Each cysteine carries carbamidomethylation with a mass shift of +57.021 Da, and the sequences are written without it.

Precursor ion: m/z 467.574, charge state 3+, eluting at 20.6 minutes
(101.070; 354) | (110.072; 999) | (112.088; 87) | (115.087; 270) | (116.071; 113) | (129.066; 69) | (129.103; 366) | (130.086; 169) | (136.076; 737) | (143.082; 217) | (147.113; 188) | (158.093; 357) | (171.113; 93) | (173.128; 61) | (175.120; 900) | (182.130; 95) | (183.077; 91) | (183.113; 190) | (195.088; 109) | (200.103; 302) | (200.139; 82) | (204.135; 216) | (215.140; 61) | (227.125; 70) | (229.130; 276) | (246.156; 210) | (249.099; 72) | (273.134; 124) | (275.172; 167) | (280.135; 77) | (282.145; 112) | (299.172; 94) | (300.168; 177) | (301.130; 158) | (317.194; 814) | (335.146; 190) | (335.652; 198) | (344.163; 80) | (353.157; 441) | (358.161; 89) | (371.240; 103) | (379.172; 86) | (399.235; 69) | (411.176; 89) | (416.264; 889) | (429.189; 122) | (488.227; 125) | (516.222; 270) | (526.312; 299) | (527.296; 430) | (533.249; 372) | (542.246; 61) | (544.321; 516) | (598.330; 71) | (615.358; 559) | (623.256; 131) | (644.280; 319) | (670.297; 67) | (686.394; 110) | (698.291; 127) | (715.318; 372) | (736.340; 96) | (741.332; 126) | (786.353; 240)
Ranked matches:
* SQHYQAAAQVAAR (confidence 0.99)
Modifications: none | Molecular formula: C59H93N21O19 | Matched intensity: 73% | Backbone bonds with an ion: 10 of 12 | Protein match: Cyclic nucleotide-binding domain-containing protein (HMPREF9195_00483, A0AA87NUK1) | Observed mass: 1399.700 Da
Peak labels:
Imm-Q	101.07
Imm-H	110.07
Imm-R-NH3	112.09
internal AA-CO	115.09
Imm-Y	136.08
internal AA	143.08
y_1-NH3	158.09
internal VA	171.11
y_1	175.12
internal QA	200.10
y_2-NH3	229.13
y_2	246.16
internal HY-CO	273.13
internal AQV	299.17
y_3-NH3	300.17
internal HY	301.13
y_3	317.19
b_3-H2O	335.15
b_3	353.16
b_6++	358.16
y_4-NH3	399.24
y_4	416.26
internal QHY	429.19
a_4	488.23
b_4	516.22
y_5-NH3	527.30
y_5	544.32
y_6-NH3	598.33
y_6	615.36
b_5	644.28
y_7	686.39
b_6-NH3	698.29
b_6	715.32
b_7	786.35

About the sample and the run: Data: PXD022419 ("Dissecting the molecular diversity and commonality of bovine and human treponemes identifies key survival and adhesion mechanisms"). The sample: material: cell pellet. Digestion: trypsin. The data come from Q Exactive.